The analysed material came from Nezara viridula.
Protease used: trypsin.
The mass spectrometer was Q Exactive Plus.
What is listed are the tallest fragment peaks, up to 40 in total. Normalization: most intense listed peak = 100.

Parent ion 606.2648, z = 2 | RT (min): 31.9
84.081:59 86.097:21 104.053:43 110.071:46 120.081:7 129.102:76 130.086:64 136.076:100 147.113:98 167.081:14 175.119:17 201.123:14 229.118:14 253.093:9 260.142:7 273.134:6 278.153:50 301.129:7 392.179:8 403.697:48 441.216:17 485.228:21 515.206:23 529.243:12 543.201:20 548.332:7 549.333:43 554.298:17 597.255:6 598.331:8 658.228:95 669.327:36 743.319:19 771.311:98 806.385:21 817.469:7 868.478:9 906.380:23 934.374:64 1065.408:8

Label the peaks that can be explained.
147.11 → y1 +K
278.15 → y2 +M
441.22 → y3 +Y
554.30 → y4 +L
669.33 → y5 +D
806.39 → y6 +H
403.70 → y6^2
485.23 → y7^2 +Y
543.20 → b4
658.23 → b5 +D
771.31 → b6 +L
934.37 → b7 +Y
1065.41 → b8 +M
129.10 → y1-18
130.09 → y1-17
260.14 → y2-18
515.21 → a4
743.32 → a6
906.38 → a7
597.26 → parent-18^2
201.12 → internal-DL-28
229.12 → internal-DL
253.09 → internal-HD
273.13 → internal-YH-28
301.13 → internal-YH
392.18 → internal-DLY
529.24 → internal-YHDL
84.08 → imm K-17
86.10 → imm L/I
104.05 → imm M
110.07 → imm H
136.08 → imm Y

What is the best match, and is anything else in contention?
#1 (-17.03)-QMYHDLYMK (confidence 0.99)